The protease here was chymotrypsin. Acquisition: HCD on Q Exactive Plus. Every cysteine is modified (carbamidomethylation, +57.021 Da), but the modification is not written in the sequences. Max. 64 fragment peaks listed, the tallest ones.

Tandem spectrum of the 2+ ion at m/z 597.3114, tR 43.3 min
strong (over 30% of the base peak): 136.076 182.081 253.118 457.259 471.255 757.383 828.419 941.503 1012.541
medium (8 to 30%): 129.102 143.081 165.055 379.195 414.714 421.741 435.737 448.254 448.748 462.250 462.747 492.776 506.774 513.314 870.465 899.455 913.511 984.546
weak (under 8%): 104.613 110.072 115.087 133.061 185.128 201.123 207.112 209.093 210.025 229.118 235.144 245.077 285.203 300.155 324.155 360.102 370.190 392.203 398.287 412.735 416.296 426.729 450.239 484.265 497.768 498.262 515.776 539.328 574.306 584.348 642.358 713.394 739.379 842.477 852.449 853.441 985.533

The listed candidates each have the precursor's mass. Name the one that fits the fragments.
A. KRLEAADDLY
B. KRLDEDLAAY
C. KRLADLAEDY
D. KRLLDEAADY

Select B (KRLDEDLAAY). Ion matches (b and y): 7 for A, 15 for B, 6 for C and 5 for D.

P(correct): 0.99
What each peak is:
182.08,y1
253.12,y2
324.16,y3
285.20,b2
398.29,b3
513.31,b4
642.36,b5
757.38,b6
379.20,b6^2+
870.47,b7
435.74,b7^2+
941.50,b8
471.26,b8^2+
1012.54,b9
506.77,b9^2+
739.38,b6-H2O
370.19,b6-H2O^2+
852.45,b7-H2O
853.44,b7-NH3
426.73,b7-H2O^2+
462.25,b8-H2O^2+
462.75,b8-NH3^2+
497.77,b9-H2O^2+
498.26,b9-NH3^2+
842.48,a7
913.51,a8
984.55,a9
115.09,int AA-CO
143.08,int AA
185.13,int LA
201.12,int LD-CO
229.12,int LD
245.08,int DE
300.16,int DLA
360.10,int DED
136.08,imm Y